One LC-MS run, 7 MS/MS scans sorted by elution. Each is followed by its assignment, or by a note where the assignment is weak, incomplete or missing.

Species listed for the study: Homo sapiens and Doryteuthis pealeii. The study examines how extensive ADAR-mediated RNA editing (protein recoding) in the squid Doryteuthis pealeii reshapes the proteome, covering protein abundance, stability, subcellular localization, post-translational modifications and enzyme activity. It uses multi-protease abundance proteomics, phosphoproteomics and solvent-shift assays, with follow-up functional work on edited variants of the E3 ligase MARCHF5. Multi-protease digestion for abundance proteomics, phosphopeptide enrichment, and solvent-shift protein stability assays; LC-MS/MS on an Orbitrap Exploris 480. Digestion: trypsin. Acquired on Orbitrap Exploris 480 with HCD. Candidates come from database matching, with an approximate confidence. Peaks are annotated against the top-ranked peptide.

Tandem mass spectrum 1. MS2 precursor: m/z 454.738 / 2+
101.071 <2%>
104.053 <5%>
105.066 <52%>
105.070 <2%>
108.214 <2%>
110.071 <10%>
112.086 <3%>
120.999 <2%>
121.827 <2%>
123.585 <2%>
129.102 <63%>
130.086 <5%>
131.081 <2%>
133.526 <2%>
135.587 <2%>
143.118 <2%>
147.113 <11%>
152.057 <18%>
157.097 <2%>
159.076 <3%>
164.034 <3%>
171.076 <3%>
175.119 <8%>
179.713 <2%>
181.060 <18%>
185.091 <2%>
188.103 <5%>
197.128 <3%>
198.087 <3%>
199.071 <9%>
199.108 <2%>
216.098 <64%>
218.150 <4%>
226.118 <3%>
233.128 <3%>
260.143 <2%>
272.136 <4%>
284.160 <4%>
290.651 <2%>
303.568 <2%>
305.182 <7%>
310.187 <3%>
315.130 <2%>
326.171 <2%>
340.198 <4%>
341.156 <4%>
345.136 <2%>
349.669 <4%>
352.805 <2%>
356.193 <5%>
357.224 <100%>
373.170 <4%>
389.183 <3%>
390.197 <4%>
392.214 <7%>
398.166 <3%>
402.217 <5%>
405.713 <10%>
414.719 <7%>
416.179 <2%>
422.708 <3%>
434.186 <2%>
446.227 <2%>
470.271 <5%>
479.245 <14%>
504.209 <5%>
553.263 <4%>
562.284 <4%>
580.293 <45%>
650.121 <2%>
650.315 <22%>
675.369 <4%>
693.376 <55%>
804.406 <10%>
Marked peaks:
147.113 → y1
218.150 → y2
305.182 → y3
392.214 → y4
479.245 → y5
580.293 → y6
290.651 → y6(2+)
693.376 → y7
216.098 → b2
129.102 → y1-18
130.086 → y1-17
562.284 → y6-18
675.369 → y7-18
804.406 → y8-17
402.217 → y8-18(2+)
198.087 → b2-18
199.071 → b2-17
188.103 → a2
446.227 → prec-17(2+)
101.071 → Imm-Q
Assignment: SQITSSSAK (prob. 99%)
Elemental formula: C36H65N11O16 | Intensity explained: 46% | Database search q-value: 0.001 | From protein: Neurofilament protein (NF220, Q25388) | Order not shown by the fragments: S1-Q2

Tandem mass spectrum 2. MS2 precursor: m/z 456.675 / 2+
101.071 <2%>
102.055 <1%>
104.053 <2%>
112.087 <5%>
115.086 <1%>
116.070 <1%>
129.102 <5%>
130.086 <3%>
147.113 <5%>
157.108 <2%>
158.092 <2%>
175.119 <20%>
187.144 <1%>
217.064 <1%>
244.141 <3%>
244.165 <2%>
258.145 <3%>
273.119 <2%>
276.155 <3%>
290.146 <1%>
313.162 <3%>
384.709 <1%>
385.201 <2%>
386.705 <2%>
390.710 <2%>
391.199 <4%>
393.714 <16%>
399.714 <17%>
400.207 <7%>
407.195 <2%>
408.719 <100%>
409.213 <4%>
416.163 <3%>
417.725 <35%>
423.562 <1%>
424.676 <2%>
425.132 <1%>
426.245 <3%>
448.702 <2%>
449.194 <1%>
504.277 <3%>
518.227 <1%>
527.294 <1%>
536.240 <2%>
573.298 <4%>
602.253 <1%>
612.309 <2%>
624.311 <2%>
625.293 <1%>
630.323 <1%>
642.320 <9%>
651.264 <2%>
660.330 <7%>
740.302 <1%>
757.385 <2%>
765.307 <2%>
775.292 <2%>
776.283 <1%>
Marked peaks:
147.113 → y1
276.155 → y2
407.195 → y3
536.240 → y4
651.264 → y5
765.307 → y6
129.102 → y1-18
130.086 → y1-17
258.145 → y2-18
518.227 → y4-18
424.676 → prec-64(2+)
102.055 → Imm-E
104.053 → Imm-M
Assignment: M[Oxidation]NDEMEK (prob. 90%)
Elemental formula: C34H57N9O16S2 | Intensity explained: 10% | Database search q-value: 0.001 | Order not shown by the fragments: none

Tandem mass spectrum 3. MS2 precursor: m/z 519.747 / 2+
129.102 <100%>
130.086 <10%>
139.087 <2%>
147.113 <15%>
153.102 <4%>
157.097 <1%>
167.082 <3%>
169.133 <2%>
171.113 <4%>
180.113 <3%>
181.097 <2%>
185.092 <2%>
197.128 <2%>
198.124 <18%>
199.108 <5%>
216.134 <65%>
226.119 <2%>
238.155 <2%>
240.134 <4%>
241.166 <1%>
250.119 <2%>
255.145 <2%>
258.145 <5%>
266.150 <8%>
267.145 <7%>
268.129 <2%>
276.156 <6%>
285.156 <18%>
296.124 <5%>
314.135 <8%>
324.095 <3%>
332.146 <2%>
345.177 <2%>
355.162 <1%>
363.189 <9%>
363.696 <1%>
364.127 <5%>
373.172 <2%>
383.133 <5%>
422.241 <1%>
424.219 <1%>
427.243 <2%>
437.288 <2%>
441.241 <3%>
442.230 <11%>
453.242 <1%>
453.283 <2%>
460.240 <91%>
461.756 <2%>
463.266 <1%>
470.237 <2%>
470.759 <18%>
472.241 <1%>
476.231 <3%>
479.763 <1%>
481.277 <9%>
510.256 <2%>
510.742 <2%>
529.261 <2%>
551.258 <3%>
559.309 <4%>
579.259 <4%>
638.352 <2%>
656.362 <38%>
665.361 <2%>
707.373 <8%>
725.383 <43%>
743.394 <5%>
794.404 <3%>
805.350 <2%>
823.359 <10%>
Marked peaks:
147.113 → y1
276.156 → y2
363.189 → y3
460.240 → y4
559.309 → y5
656.362 → y6
823.359 → y7
476.231 → y8(2+)
216.134 → b2
383.133 → b3
579.259 → b5
129.102 → y1-18
130.086 → y1-17
258.145 → y2-18
345.177 → y3-18
442.230 → y4-18
638.352 → y6-18
725.383 → y7-98
805.350 → y7-18
427.243 → y8-98(2+)
198.124 → b2-18
199.108 → b2-17
285.156 → b3-98
481.277 → b5-98
665.361 → b7-98
373.172 → b7-18(2+)
794.404 → b8-98
551.258 → a5
470.759 → prec-98(2+)
510.742 → prec-18(2+)
157.097 → internal PS-28
167.082 → internal PS-18
169.133 → internal PV-28
185.092 → internal PS
197.128 → internal PV
296.124 → internal PSE-18
314.135 → internal PSE
364.127 → internal S[Phospho]PV
510.256 → internal PVPSE
Assignment: SKS[Phospho]PVPSEK (prob. 99%)
Elemental formula: C41H72N11O18P | Intensity explained: 86% | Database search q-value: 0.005 | From protein: Neurofilament protein (NF220, Q25388) | Order not shown by the fragments: none

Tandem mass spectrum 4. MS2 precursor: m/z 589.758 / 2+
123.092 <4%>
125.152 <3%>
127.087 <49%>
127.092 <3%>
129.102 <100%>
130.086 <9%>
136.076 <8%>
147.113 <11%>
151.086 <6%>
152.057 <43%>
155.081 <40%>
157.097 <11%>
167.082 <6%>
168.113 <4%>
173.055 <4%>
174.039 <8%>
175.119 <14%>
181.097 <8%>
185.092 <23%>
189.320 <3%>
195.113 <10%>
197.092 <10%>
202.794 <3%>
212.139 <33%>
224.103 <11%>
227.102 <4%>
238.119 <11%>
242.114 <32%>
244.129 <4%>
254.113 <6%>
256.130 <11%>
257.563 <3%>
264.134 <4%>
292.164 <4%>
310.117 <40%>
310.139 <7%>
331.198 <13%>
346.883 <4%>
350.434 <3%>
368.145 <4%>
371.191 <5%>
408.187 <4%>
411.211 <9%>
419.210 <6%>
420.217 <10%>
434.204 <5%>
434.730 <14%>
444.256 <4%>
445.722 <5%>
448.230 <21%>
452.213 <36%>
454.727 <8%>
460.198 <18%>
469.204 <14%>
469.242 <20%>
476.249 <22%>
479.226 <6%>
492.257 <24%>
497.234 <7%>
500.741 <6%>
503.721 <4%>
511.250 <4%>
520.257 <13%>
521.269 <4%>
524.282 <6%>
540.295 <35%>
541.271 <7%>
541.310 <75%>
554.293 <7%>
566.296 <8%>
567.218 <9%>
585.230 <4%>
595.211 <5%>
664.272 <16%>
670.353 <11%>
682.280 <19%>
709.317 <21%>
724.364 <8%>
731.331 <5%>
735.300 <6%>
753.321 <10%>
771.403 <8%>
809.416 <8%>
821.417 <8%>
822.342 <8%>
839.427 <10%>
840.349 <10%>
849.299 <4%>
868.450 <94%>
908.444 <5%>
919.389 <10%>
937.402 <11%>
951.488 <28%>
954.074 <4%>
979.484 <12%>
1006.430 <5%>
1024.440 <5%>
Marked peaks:
147.113 → y1
331.198 → y3
585.230 → y5
682.280 → y6
753.321 → y7
840.349 → y8
937.402 → y9
469.204 → y9(2+)
1024.440 → y10
155.081 → b2
242.114 → b3
497.234 → b6
129.102 → y1-18
130.086 → y1-17
567.218 → y5-18
664.272 → y6-18
735.300 → y7-18
822.342 → y8-18
839.427 → y9-98
919.389 → y9-18
420.217 → y9-98(2+)
460.198 → y9-18(2+)
1006.430 → y10-18
503.721 → y10-18(2+)
224.103 → b3-18
408.187 → b5-18
479.226 → b6-18
127.087 → a2
469.242 → a6
238.119 → internal PSA-18
256.130 → internal PSA
Assignment: GPSPSAPSS[Phospho]PSK (prob. 80%) / GPSPSAPS[Phospho]SPSK (prob. 20%)
The site of the modification is ambiguous.

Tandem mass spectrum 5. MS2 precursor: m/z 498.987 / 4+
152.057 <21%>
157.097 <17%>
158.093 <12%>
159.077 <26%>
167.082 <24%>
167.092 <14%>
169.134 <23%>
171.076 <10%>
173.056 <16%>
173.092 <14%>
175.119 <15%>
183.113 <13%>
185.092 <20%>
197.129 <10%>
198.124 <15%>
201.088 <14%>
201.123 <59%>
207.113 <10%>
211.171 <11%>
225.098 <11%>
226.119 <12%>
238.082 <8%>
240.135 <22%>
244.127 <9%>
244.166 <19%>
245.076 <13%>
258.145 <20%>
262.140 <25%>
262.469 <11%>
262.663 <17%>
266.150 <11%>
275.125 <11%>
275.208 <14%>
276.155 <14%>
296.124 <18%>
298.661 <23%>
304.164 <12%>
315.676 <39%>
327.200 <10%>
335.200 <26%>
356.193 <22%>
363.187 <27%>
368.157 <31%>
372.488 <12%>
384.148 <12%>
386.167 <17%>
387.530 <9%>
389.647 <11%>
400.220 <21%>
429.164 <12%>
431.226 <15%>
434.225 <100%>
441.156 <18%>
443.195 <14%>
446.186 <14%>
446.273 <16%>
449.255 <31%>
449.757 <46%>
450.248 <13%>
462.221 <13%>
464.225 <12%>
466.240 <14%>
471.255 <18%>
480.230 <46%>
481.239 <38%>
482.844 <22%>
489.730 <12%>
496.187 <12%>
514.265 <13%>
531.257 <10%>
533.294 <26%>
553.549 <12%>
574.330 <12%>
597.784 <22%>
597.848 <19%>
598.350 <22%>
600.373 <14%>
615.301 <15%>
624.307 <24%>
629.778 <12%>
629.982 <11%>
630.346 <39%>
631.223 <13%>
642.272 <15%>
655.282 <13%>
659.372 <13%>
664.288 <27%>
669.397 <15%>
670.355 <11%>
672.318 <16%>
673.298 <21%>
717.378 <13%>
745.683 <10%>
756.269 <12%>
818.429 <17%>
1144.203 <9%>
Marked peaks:
276.155 → y2
363.187 → y3
434.225 → y4
533.294 → y5
630.346 → y6
315.676 → y6(2+)
717.378 → y7
818.429 → y8
159.077 → b2
258.145 → y2-18
173.092 → y3-18(2+)
356.193 → b4-98
629.778 → b12-18(2+)
673.298 → b13-18(2+)
Assignment: SAKS[Phospho]PVTSEHATSPVASEK (prob. 75%) / SAKSPVTS[Phospho]EHATSPVASEK (prob. 10%) / SAKSPVT[Phospho]SEHATSPVASEK (prob. 10%)
The site of the modification is ambiguous.
From protein: Neurofilament protein (NF220, Q25388)

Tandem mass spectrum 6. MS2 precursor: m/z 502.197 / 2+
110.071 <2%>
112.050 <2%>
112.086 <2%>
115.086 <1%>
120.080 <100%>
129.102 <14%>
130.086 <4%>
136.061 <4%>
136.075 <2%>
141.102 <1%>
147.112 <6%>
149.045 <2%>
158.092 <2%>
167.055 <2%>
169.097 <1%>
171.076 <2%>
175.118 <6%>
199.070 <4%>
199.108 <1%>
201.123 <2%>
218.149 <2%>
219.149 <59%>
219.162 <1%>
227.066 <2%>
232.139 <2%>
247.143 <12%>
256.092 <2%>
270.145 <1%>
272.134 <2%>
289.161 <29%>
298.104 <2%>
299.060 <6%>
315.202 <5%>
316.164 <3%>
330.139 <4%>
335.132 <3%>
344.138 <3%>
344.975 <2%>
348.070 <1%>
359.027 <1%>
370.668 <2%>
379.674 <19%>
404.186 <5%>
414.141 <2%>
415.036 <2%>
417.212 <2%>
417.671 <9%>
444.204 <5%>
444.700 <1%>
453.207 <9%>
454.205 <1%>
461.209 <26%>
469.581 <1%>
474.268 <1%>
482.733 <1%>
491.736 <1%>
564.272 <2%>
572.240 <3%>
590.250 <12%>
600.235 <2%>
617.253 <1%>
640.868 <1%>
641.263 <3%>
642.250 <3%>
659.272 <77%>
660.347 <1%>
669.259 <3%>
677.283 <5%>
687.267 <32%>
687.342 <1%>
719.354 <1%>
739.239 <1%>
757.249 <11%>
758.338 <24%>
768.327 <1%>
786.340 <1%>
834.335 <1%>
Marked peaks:
175.118 → y1
232.139 → y2
289.161 → y3
404.186 → y4
461.209 → y5
590.250 → y6
757.249 → y7
247.143 → b2
414.141 → b3
158.092 → y1-17
272.134 → y3-17
572.240 → y6-18
659.272 → y7-98
739.239 → y7-18
330.139 → y7-98(2+)
758.338 → y8-98
379.674 → y8-98(2+)
316.164 → b3-98
617.253 → b6-98
219.149 → a2
453.207 → prec-98(2+)
112.086 → Imm-R-17
120.080 → Imm-F
Assignment: FVS[Phospho]EGDGGR (prob. 99%)
Elemental formula: C38H59N12O18P | Intensity explained: 71% | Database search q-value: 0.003 | From protein: Programmed cell death protein 4 (PDCD4, Q53EL6) | Order not shown by the fragments: F1-V2

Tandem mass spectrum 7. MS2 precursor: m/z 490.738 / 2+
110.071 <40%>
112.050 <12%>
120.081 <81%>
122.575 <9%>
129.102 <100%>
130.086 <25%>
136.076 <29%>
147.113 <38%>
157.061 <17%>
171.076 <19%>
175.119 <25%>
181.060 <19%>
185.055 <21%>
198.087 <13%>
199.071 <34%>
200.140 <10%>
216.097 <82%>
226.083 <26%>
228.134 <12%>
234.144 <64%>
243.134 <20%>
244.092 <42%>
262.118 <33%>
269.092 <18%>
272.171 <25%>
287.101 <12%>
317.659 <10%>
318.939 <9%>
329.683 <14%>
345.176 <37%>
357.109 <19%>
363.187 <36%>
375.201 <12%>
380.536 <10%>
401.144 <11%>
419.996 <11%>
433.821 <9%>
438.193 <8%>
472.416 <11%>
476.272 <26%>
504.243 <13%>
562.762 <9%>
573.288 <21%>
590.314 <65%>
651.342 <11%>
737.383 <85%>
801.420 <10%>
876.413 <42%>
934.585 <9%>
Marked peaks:
147.113 → y1
234.144 → y2
363.187 → y3
476.272 → y4
590.314 → y5
737.383 → y6
244.092 → b2
129.102 → y1-18
130.086 → y1-17
345.176 → y3-18
573.288 → y5-17
226.083 → b2-18
216.097 → a2
200.140 → internal NL-28
228.134 → internal NL
243.134 → internal LE
262.118 → internal FN
375.201 → internal FNL
504.243 → internal EFNL
120.081 → Imm-F
Assignment: NEFNLESK (prob. 98%)
Elemental formula: C42H65N11O16 | Intensity explained: 63% | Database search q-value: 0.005 | Order not shown by the fragments: N1-E2